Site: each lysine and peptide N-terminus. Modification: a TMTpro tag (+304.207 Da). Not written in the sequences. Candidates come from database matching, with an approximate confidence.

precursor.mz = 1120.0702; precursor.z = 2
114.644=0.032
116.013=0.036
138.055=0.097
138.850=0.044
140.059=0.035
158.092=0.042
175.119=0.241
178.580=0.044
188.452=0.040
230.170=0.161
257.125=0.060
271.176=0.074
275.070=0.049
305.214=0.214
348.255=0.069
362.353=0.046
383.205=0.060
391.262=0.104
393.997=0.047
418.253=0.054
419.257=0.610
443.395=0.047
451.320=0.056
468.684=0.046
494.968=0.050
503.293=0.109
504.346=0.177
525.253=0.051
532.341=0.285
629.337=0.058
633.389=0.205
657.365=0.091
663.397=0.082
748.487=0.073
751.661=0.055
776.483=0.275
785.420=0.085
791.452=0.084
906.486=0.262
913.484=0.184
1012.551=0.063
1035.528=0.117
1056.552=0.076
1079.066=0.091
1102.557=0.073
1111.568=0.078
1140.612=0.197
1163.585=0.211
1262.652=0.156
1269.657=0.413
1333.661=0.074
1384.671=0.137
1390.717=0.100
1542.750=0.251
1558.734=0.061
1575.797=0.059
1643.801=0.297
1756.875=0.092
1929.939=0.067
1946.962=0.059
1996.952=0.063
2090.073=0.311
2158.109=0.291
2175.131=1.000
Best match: NITGTDEQVQQAM(+15.99)QSLR
Probability correct: 99%
Formula: C85[13C]7H156N26[15N]2O34S
Intensity explained: 53%
Taxon: Mus musculus
Residues the ladder does not order: G4-T5, Q11-M13, Q14-L16
Ions assigned: 158.092 (y1-NH3); 175.119 (y1); 271.176 (y2-NH3); 305.214 (tag ion); 391.262 (a1); 419.257 (b1); 503.293 (y4); 504.346 (a2); 532.341 (b2); 633.389 (b3); 657.365 (y6-CH4SO); 791.452 (b5); 906.486 (b6); 913.484 (y8-CH4SO); 1012.551 (y9-CH4SO); 1035.528 (b7); 1140.612 (y10-CH4SO); 1163.585 (b8); 1262.652 (b9); 1269.657 (y11-CH4SO); 1333.661 (y11); 1390.717 (b10); 1542.750 (y14-CH4SO); 1643.801 (y15-CH4SO); 1756.875 (y16-CH4SO)

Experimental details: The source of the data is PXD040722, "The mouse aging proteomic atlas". The sample comes from Mus musculus. Experimental condition: strain: C57BL/6J; genotype: wild type; mixed in run: ages 6, 15, 24 and 30 months. For digestion, trypsin was used. Which instrument? Orbitrap Fusion Lumos.